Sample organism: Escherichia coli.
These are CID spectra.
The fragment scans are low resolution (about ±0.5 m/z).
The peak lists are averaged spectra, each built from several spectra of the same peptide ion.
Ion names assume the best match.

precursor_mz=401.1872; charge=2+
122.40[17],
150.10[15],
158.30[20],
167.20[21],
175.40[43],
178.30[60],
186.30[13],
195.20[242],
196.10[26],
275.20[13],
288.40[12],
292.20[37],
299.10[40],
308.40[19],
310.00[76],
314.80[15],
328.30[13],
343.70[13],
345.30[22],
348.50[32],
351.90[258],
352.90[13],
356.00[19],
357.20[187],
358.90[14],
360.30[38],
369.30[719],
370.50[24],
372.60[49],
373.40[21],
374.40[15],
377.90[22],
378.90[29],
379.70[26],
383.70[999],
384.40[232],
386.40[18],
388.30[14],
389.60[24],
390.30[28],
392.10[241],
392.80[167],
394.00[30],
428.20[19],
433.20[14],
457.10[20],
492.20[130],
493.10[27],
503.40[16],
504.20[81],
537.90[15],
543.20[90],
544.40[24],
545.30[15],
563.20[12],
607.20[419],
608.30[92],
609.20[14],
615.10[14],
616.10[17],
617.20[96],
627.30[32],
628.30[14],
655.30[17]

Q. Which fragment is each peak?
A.
345.30  y3
492.20  y4
607.20  y5
195.20  b2
310.00  b3
457.10  b4
627.30  b6
292.20  b3-H2O
167.20  a2
392.10  p-H2O++
493.10  y4 iso1
608.30  y5 iso1
628.30  b6 iso1

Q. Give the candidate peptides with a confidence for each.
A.
1. GHDM[Oxidation]GLR, 99%

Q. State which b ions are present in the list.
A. b2, b3, b4 and b6.

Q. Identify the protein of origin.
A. Inorganic triphosphatase (ygiF, P30871), residues 50 to 56.